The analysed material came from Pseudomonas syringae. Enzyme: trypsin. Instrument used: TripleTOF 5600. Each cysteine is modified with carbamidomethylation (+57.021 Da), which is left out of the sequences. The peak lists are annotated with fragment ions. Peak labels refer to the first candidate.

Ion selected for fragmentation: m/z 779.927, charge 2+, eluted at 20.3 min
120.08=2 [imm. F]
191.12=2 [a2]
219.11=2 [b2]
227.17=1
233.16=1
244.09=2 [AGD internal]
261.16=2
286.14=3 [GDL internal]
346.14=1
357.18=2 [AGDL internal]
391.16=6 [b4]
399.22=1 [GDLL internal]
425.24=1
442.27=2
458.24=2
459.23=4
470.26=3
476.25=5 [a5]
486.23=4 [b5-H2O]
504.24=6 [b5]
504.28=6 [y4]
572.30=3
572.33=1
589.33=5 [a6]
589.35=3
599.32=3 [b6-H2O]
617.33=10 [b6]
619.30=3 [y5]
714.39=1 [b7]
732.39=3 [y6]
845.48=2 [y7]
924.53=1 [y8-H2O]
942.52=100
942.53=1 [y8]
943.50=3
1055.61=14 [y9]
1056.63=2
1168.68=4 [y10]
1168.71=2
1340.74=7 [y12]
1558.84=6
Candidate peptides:
1) FAGDLLPIIDSLER [99%]
PTMs: none; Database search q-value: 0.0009; From protein: Protein GrpE (grpE, Q4ZNP6); Location: 71-84